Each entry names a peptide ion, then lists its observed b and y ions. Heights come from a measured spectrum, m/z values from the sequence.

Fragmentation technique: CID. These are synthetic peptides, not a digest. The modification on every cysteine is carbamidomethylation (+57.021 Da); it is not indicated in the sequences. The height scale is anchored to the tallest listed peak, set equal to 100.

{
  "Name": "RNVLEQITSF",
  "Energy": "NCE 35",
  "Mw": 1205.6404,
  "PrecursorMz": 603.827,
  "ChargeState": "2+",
  "masses": [253.118,271.151,354.166,370.220,370.706,427.248,467.250,477.772,483.304,521.288,595.309,612.346,724.351,740.405,837.435,853.489,936.504,954.537,1041.569],
  "heights": [62,1,36,5,4,22,14,47,22,74,43,26,18,32,4,99,6,100,22],
  "label": ["y2","b2","y3","b3","b6++","b7++","y4","b8++","b4","b9++","y5","b5","y6","b6","y7","b7","y8","b8","b9"]
}

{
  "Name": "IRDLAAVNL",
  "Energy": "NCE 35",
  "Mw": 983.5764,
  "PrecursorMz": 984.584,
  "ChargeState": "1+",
  "masses": [385.219,498.303,569.341,640.378,739.446,853.489,871.500],
  "heights": [9,3,4,8,14,40,100],
  "label": ["b3","b4","b5","b6","b7","b8","y8"]
}

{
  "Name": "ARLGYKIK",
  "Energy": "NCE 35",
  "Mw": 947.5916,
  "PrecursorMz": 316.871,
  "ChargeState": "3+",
  "masses": [147.113,194.650,199.629,228.146,260.197,276.181,281.161,304.692,341.230,345.208,361.234,388.292,398.251,401.750,439.285,551.355,561.314,608.377,689.409],
  "heights": [17,4,11,15,28,15,6,15,6,4,6,36,34,100,6,9,32,2,2],
  "label": ["y1","y3++","b4++","b2","y2","y4++","b5++","y5++","b3","b6++","y6++","y3","b4","b7++","y7++","y4","b5","y5","b6"]
}